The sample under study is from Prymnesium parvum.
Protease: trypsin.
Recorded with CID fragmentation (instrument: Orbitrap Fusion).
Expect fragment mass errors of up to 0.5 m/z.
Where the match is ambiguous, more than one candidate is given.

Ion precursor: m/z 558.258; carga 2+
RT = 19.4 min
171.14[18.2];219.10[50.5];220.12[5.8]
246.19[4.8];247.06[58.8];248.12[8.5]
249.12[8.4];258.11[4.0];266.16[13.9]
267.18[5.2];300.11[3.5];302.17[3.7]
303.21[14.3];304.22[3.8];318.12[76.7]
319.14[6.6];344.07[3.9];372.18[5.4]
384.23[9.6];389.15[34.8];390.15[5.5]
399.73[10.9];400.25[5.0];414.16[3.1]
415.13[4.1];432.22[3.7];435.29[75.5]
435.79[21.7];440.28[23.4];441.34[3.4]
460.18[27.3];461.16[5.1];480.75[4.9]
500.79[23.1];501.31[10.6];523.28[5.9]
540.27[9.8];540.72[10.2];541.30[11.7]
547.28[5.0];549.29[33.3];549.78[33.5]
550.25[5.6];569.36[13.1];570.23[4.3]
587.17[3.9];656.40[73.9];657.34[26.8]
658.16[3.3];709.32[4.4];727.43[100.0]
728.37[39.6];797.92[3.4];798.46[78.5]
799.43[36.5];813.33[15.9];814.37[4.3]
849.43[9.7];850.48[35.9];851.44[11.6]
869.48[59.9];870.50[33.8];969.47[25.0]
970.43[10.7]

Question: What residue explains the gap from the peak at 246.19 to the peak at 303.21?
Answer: The separation is 57.02, consistent with glycine (G) at residue mass 57.02.

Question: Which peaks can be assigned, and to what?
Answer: y2 = 246.19, y3 = 303.21, y4 = 440.28, y5 = 569.36, y6 = 656.40, y7 = 727.43, y8 = 798.46, y8++ = 399.73, y9 = 869.48, y9++ = 435.29, y10++ = 500.79, b2 = 247.06, b3 = 318.12, b4 = 389.15, b5 = 460.18, b6 = 547.28, b8 = 813.33, b10 = 969.47, y7-H2O = 709.32, b3-H2O = 300.11, b4-NH3 = 372.18, a2 = 219.10, a5 = 432.22, p-H2O++ = 549.29, b4 iso1 = 390.15, y4 iso1 = 441.34, b5 iso1 = 461.16, y5 iso1 = 570.23, y6 iso1 = 657.34, y7 iso1 = 728.37, y8 iso1 = 799.43, b8 iso1 = 814.37, y9 iso1 = 870.50, b10 iso1 = 970.43

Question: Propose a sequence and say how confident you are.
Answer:
#1 DMAAASEHGVK, 99%

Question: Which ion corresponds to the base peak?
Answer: The peak at m/z 727.43 is assigned to y7, which represents the last 7 residues (ASEHGVK), charge 1+.

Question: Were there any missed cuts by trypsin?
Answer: Count: 0.